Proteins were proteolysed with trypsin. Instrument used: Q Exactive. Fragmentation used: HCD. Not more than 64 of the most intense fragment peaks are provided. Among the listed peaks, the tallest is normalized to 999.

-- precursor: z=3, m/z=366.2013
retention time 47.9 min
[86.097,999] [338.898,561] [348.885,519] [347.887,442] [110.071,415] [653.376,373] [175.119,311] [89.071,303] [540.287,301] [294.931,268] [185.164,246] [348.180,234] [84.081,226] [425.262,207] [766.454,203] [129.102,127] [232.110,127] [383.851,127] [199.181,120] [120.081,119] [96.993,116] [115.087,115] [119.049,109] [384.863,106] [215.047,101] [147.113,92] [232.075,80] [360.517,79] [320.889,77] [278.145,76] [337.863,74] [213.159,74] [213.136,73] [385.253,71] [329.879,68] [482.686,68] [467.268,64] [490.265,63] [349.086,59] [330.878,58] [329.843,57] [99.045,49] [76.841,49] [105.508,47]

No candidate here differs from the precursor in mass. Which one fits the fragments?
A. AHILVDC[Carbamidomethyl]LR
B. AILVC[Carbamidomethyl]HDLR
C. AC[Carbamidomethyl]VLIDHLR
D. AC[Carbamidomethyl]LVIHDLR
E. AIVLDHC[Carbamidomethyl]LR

C: AC[Carbamidomethyl]VLIDHLR. Matched b and y ions per candidate: 1 for A, 2 for B, 7 for C, 4 for D and 1 for E.

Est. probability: 0.99
Annotation: 86.10 = Imm-L/I | 110.07 = Imm-H | 653.38 = y5 | 175.12 = y1 | 540.29 = y4 | 425.26 = y3 | 766.45 = y6 | 232.08 = b2 | 213.14 = y3^2